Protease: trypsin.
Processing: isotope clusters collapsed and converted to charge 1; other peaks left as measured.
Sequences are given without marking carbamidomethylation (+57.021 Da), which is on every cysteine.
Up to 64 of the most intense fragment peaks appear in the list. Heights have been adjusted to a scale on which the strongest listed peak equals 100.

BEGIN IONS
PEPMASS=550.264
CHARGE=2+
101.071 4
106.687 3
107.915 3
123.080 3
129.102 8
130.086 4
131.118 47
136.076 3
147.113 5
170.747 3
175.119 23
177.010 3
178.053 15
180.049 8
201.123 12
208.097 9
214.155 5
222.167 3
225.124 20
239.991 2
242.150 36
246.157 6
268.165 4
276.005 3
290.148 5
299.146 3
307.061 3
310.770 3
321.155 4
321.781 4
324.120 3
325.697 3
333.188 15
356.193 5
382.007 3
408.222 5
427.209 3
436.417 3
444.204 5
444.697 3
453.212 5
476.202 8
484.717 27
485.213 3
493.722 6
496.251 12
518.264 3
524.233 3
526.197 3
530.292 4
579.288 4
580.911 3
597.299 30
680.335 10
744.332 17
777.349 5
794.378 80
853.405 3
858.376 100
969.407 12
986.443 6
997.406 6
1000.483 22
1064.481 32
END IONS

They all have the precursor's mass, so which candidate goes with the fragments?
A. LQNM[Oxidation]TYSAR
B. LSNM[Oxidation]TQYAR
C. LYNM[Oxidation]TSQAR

Pick A, LQNM[Oxidation]TYSAR. b and y ions that find a matching peak: 11 for A, 5 for B and 4 for C.

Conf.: high, 99%
Ion assignments:
101.071 imm Q
136.076 imm Y
175.119 y1
214.155 a2
225.124 b2-NH3
242.150 b2
246.157 y2
290.148 y5-H2O++
333.188 y3
356.193 b3
484.717 y8-H2O++
485.213 b4-H2O
493.722 y8++
496.251 y4
518.264 prec-CH4SO++
526.197 internal NM[Oxidation]TY
579.288 y5-H2O
597.299 y5
680.335 y6-CH4SO
744.332 y6
794.378 y7-CH4SO
858.376 y7
969.407 y8-NH3
986.443 y8